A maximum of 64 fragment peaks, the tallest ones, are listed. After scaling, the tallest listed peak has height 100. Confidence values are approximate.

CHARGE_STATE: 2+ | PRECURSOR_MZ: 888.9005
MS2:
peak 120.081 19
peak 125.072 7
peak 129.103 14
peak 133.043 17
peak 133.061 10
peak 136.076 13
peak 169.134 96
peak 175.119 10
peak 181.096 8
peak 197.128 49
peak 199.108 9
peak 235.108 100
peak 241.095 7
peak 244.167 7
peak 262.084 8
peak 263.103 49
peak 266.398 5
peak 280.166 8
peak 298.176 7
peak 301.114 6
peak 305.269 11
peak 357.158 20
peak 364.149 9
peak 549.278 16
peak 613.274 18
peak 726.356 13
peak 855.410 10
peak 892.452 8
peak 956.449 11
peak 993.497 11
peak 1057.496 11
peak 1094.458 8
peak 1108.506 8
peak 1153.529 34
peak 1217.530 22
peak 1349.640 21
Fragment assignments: 175.119: y1, 613.274: y5, 726.356: y6, 855.410: y7, 956.449: y8, 1057.496: y9, 1217.530: y10, 263.103: b2, 364.149: b3, 549.278: y5-CH4SO, 892.452: y8-CH4SO, 993.497: y9-CH4SO, 1153.529: y10-CH4SO, 235.108: a2, 169.134: internal PV-CO, 181.096: internal TP-H2O, 197.128: internal PV, 199.108: internal TP, 262.084: internal C[+57.0215]T, 280.166: internal TPV-H2O, 298.176: internal TPV, 357.158: internal PVC[+57.0215], 120.081: F immonium, 133.043: C(cam) immonium, 136.076: Y immonium
Top hit: DFTPVC[+57.0215]TTELGYM[+15.9949]AR
Chance of being right: 0.99
Mods: carbamidomethylation on C6 and oxidation on M13
Share of listed intensity explained: 85%
Bond coverage: 9 of 14
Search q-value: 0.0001
Species: Cupriavidus necator

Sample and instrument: The analysed material came from Cupriavidus necator H16. Sample conditions: strain: Re2058/pCB113 (derived from H16); material: promoter pull-down eluate from crude protein extract; medium: mineral salts medium with canola oil and urea; treatment: promoter DNA pull-down. Digest: trypsin. Data acquired on Q Exactive HF. These are deconvoluted peaks, so an ion of higher charge, the precursor included, can appear at its 1+ m/z.